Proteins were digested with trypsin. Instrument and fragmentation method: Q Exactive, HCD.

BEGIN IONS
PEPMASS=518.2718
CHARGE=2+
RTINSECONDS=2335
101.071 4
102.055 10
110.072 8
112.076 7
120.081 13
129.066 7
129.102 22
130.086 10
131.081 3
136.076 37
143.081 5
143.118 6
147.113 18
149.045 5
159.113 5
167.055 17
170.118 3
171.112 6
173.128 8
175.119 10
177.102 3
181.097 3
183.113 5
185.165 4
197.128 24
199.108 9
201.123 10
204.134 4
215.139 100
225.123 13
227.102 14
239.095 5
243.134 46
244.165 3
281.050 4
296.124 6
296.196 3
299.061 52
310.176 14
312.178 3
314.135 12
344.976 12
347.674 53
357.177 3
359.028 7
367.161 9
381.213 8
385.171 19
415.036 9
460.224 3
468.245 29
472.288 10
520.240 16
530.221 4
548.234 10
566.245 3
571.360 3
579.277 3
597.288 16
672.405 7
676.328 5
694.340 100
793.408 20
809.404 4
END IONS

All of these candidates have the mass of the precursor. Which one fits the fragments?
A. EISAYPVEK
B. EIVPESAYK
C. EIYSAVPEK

Answer: B, EIVPESAYK. How many b and y ions does each candidate match? 3 for A, 9 for B and 3 for C.

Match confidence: firm, 99%
Labelled peaks: 102.06 is a1, 129.10 is y1-H2O, 130.09 is y1-NH3, 136.08 is Imm-Y, 147.11 is y1, 197.13 is internal VP, 199.11 is internal PE-CO, 215.14 is a2, 225.12 is b2-H2O, 227.10 is internal PE, 243.13 is b2, 296.12 is internal PES-H2O, 310.18 is y2, 314.14 is internal PES, 347.67 is y6++, 381.21 is y3, 385.17 is internal PESA, 468.25 is y4, 548.23 is internal PESAY, 579.28 is y5-H2O, 597.29 is y5, 676.33 is y6-H2O, 694.34 is y6, 793.41 is y7